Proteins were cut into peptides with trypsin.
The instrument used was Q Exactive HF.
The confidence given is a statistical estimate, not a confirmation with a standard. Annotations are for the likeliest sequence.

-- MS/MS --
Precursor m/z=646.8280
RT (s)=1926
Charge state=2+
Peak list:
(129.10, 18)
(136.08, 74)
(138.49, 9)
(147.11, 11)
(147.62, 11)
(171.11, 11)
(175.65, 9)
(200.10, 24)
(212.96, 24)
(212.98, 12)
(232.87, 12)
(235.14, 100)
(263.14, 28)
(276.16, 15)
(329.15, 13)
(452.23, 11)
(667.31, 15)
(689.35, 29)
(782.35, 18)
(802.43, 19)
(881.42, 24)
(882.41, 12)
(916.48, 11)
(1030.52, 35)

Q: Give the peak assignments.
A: {"147.11": "y1 +K", "276.16": "y2 +E", "689.35": "y6", "802.43": "y7 +L", "916.48": "y8 +N", "1030.52": "y9 +N", "263.14": "b2 +YV", "129.10": "y1-H2O", "235.14": "a2", "171.11": "VA internal", "136.08": "imm Y"}

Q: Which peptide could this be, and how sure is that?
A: YVNNLNVAEEK (confidence 99%)

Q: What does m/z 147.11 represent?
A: The ion y1 accounts for m/z 147.11: the last residue (K), charge 1+.

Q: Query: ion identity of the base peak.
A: m/z 235.14 is assigned as a2, that is, the first 2 residues (YV), charge 1+, minus CO.

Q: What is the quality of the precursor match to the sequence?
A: Calculation gives m/z 646.8277, hence an error of +0.5 ppm.

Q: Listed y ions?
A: y1, y2, y6, y7, y8 and y9.